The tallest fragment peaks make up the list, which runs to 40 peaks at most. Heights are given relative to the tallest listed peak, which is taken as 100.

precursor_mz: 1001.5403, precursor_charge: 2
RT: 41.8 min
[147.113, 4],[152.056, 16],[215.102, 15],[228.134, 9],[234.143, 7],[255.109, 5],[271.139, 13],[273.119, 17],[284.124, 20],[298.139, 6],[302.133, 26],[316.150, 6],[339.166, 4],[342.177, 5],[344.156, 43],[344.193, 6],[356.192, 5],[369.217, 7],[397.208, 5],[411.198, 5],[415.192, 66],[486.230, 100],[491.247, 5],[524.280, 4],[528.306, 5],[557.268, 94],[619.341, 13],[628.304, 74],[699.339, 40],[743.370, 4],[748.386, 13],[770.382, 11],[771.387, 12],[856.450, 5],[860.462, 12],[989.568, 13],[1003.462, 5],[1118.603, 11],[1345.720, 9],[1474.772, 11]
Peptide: VDSLLENLEKIEKEQSK
Match confidence: 0.99
Alternatives: none found
Monoisotopic mass: 2001.0630 Da
Matched intensity: 25%
Backbone bonds with an ion: 12 of 16
Measured neutral mass: 2001.066 Da
Peak identities:
- y1, 147.113
- b2, 215.102
- y2, 234.143
- b3-H2O, 284.124
- DSL-H2O internal, 298.139
- b3, 302.133
- DSL internal, 316.150
- y3-H2O, 344.193
- b4-H2O, 397.208
- y4, 491.247
- b5, 528.306
- y5, 619.341
- y6, 748.386
- b7, 771.387
- y8, 989.568
- y9, 1118.603
- y11, 1345.720
- y12, 1474.772

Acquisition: Sample species: Homo sapiens. Sample details: material: lung tissue; clinical group: lung squamous cell carcinoma tumor; method: label-free LC-MS/MS, Q Exactive, basic reversed-phase fractionation; fraction: bRPLC fraction 05. The digest was prepared with trypsin. Fragmentation technique: HCD.